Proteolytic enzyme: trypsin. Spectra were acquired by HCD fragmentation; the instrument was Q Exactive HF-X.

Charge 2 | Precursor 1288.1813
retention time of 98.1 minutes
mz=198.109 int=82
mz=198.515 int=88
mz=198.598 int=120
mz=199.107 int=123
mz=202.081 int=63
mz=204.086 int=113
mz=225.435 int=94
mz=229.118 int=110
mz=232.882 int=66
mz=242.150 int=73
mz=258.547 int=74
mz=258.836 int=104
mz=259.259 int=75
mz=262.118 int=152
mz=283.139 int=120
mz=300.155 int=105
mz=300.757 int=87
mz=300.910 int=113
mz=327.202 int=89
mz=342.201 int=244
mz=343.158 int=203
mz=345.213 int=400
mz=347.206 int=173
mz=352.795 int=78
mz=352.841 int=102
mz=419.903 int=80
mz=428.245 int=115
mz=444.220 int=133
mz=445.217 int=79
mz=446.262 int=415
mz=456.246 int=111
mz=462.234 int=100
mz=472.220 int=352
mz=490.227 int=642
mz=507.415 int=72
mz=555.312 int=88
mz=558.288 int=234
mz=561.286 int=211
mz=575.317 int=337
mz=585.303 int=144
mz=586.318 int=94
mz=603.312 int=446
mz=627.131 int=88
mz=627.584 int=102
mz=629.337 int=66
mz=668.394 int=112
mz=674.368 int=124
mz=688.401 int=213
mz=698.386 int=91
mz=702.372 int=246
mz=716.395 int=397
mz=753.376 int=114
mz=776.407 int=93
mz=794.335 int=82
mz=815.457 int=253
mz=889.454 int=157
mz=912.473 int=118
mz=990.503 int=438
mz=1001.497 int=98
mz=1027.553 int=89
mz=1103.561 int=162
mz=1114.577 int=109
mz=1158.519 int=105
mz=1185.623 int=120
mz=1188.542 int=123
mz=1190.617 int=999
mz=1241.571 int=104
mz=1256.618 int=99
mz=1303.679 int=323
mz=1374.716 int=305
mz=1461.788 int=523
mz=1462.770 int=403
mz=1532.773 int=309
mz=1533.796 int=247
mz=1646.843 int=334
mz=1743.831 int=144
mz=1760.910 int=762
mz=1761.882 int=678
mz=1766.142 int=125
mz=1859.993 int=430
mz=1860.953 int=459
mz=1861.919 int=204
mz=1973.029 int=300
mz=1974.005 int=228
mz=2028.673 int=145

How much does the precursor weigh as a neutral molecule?
Computed: 2574.348 Da. Method: (m/z − 1.00728) × 2.

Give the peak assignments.
199.107 internal TP, 229.118 internal ID, 262.118 b3, 300.155 internal TPT, 327.202 y3-H2O, 342.201 internal IDI, 343.158 internal GGID, 345.213 y3, 428.245 y4-H2O, 446.262 y4, 462.234 a5, 472.220 b5-H2O, 490.227 b5, 561.286 y5, 575.317 a6, 585.303 b6-H2O, 603.312 b6, 674.368 y6, 688.401 a7, 698.386 b7-H2O, 716.395 b7, 815.457 b8, 889.454 y8, 912.473 b9-NH3, 990.503 y9, 1114.577 b11, 1190.617 y11, 1303.679 y12, 1374.716 y13, 1461.788 y14, 1646.843 y16, 1760.910 y17, 1859.993 y18, 1973.029 y19

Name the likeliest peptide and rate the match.
FGGIDILVNNASAISLTNTLDTPTK
Chance of being right: 0.99